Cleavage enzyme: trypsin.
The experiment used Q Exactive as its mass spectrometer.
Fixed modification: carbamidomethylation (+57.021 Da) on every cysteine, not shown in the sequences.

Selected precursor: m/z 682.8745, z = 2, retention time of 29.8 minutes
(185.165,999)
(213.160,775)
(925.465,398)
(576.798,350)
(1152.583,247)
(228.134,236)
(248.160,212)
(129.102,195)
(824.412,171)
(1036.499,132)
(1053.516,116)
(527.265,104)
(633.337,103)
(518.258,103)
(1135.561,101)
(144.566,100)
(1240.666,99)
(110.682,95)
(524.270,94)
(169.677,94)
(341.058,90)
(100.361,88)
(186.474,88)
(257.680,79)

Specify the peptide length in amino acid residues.
It has 12 residues.

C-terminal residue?
K, that is, lysine.

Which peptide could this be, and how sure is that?
VIVQTGDKFETK, probability 99%

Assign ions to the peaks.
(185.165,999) [a2]
(213.160,775) [b2]
(925.465,398) [y8]
(576.798,350) [y10++]
(1152.583,247) [y10]
(228.134,236) [int(VQ)]
(248.160,212) [y2]
(129.102,195) [y1-H2O]
(824.412,171) [y7]
(1036.499,132) [y9-NH3]
(1053.516,116) [y9]
(527.265,104) [y9++]
(633.337,103) [y11++]
(518.258,103) [y9-H2O++]
(1135.561,101) [y10-NH3]
(144.566,100) [unknown]
(1240.666,99) [unknown]
(110.682,95) [unknown]
(524.270,94) [y4]
(169.677,94) [unknown]
(341.058,90) [unknown]
(100.361,88) [unknown]
(186.474,88) [unknown]
(257.680,79) [unknown]

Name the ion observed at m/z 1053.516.
m/z 1053.516, ion y9, the last 9 residues (QTGDKFETK), charge 1+.

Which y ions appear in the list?
y2, y4, y7, y8, y9, y10 and y11.